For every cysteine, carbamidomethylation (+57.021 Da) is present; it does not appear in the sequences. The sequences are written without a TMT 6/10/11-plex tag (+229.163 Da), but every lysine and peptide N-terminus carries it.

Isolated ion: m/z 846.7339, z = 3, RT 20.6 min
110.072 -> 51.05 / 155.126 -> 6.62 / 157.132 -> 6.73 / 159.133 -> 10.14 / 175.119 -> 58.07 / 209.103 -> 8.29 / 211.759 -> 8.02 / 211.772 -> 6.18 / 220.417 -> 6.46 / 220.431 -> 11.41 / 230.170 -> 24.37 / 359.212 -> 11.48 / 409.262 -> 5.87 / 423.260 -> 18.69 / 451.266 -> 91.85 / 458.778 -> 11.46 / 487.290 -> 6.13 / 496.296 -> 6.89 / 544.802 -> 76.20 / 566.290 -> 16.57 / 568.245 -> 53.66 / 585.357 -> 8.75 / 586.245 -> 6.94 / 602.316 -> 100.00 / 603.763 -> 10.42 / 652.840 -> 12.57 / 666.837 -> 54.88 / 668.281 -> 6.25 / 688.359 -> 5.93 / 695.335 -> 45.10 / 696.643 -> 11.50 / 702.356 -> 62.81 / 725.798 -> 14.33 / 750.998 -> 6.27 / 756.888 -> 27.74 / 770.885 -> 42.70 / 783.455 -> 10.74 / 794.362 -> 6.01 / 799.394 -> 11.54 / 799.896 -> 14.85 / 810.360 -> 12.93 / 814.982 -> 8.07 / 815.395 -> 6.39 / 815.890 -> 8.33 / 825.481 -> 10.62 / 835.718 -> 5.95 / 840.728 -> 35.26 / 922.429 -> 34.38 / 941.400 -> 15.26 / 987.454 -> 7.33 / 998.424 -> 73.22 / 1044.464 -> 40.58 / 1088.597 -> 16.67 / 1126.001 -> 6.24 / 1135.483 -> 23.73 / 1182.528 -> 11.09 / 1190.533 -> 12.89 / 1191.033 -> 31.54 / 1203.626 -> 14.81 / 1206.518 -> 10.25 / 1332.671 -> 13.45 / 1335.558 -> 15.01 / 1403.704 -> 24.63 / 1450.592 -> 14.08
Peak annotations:
y(1) 175.119
y(3) 451.266
y(4) 566.290
y(5) 695.335
y(6) 810.360
y(7) 941.400
y(8) 998.424
y(9) 1135.483
y(9)++ 568.245
y(10) 1206.518
y(10)++ 603.763
y(11) 1335.558
y(11)++ 668.281
y(12) 1450.592
y(12)++ 725.798
b(1) 359.212
b(3)++ 423.260
b(4)++ 458.778
b(5)++ 487.290
b(6) 1088.597
b(6)++ 544.802
b(7) 1203.626
b(7)++ 602.316
b(8) 1332.671
b(8)++ 666.837
b(9) 1403.704
b(9)++ 702.356
b(10)++ 770.885
b(11)++ 799.394
b(13)++ 922.429
b(15)++ 1044.464
b(16)++ 1126.001
b(17)++ 1182.528
p-H2O+++ 840.728
int. AH 209.103
Imm-H 110.072
tag ion 230.170
b(11)++ isotope 799.896
Interpretation: EKEAGDDEAHGMDEDYLR
Chance of being right: 99%
Other candidates: none close
PTMs: only the fixed ones
Theoretical neutral mass: 2537.1746 Da
Matched intensity: 82%
Bond coverage: 16 of 17
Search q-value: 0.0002
Measured neutral mass: 2537.180 Da

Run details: organism=Oceanidesulfovibrio marinus. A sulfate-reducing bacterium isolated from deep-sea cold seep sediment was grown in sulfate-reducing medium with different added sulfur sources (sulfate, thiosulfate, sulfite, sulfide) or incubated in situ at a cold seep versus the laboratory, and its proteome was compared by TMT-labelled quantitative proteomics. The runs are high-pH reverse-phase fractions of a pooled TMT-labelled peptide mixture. The sample: run type: fraction series; strain: CS1; material: cells. Digestion protease: trypsin. Instrument: Q Exactive Plus; fragmentation: HCD.